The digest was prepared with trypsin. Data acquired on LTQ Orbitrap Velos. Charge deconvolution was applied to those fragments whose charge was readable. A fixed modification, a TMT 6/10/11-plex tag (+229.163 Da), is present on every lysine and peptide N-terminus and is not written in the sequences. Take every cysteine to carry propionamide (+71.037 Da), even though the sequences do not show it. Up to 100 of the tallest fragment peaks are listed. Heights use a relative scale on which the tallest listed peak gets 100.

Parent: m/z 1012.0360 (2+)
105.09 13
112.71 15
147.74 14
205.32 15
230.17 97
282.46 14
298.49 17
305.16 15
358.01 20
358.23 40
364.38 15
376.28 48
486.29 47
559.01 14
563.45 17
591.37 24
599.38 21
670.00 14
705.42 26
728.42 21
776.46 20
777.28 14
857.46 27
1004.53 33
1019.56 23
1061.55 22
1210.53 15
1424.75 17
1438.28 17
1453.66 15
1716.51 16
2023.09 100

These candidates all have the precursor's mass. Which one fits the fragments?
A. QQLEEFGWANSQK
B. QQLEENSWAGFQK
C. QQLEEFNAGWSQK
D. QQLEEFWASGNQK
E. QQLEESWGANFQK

Answer A: QQLEEFGWANSQK. b and y ions that find a matching peak: 11 for A, 6 for B, 9 for C, 8 for D and 6 for E.

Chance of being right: 99%
Fragment ions:
cleaved tag: 230.17
b1: 358.23
y1: 376.28
b2: 486.29
y3: 591.37
b3: 599.38
y4: 705.42
b4: 728.42
y5: 776.46
b5: 857.46
b6: 1004.53
y7: 1019.56
b7: 1061.55
precursor: 2023.09